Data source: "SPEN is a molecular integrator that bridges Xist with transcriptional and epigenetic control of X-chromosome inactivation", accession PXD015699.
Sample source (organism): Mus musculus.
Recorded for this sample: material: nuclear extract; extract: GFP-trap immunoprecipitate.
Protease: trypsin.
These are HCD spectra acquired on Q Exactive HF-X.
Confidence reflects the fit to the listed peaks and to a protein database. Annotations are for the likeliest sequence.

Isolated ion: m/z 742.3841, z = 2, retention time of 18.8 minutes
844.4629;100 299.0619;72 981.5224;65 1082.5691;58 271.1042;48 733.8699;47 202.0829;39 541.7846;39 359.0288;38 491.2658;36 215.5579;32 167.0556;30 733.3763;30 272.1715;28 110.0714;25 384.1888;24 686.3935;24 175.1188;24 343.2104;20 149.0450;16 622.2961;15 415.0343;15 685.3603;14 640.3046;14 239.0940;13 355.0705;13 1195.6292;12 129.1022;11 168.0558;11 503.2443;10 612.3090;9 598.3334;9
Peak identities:
ion	m/z
y1	175.1188
y2	272.1715
y3	343.2104
y7	686.3935
y9	844.4629
y10	981.5224
y10^2	491.2658
y11	1082.5691
y11^2	541.7846
y12^2	598.3334
y14^2	685.3603
b2	202.0829
b5	503.2443
b6	640.3046
b3-H2O	271.1042
b4-H2O	384.1888
b6-H2O	622.2961
a6	612.3090
precursor-H2O^2	733.3763
precursor-NH3^2	733.8699
H immonium	110.0714
Match: NSSITHGTGGTKAPR
Estimated confidence: 0.99
PTMs: none
Molecular formula: C60H102N22O22
Calculated monoisotopic mass: 1482.7539 Da
Precursor mass error: -0.2 ppm
Explained intensity: 72%
From protein: DENN domain-containing protein 2B (Dennd2b, Q924W7)
Protein positions: 8-22
Order taken from the database: G7-T8, G9-K12